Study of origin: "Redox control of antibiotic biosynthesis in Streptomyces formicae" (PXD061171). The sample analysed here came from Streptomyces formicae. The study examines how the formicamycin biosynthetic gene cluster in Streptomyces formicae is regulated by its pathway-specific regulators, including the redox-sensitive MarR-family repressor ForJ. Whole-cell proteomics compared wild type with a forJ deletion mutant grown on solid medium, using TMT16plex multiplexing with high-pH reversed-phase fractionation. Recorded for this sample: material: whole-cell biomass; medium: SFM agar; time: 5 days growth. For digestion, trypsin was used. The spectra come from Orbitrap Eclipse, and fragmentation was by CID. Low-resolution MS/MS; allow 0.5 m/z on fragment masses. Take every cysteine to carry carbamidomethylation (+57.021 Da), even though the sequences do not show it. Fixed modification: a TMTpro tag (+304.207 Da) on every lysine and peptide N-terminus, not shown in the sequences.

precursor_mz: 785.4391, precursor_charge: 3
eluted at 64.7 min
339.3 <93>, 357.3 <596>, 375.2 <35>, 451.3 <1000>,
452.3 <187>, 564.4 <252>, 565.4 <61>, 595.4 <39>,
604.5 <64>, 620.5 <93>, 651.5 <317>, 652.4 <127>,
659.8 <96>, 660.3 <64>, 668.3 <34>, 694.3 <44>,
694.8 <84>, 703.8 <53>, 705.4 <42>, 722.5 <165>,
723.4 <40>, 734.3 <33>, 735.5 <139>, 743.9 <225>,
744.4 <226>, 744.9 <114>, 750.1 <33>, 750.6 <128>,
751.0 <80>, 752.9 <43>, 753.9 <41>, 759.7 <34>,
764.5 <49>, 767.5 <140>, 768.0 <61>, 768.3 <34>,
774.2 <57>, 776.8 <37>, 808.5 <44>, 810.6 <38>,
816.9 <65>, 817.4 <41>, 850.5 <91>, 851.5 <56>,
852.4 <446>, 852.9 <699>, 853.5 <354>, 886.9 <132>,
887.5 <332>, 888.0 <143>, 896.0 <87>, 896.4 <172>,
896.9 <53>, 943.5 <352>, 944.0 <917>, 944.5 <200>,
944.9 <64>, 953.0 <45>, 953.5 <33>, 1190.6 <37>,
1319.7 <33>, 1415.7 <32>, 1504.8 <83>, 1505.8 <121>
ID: TTLDPQTQESVQASIK
Conf.: 0.90
PTMs: only the fixed ones
Monoisotopic mass: 2353.2986 Da
Backbone bonds with an ion: 9 of 15
Protein's organism: Streptomyces formicae
Neutral mass: 2353.295 Da
Peak labels:
451.3  y(1)
852.9  b(13)^2
943.5  b(15)-H2O^2 or b(6)-NH3
651.5  y(3)
564.4  y(2)
743.9  b(11)-H2O^2
452.3  y(1) 13C
896.4  b(14)^2
722.5  y(4)
735.5  b(4)
886.9  b(14)-H2O^2
652.4  y(3) 13C
659.8  b(9)^2
620.5  b(3)
850.5  y(5)
694.8  b(10)-H2O^2 or b(10)-NH3^2
1504.8  b(11)
816.9  b(12)^2
565.4  y(2) 13C
851.5  y(5) 13C
705.4  y(4)-NH3
723.4  y(4) 13C
595.4  b(8)^2
810.6  y(12)^2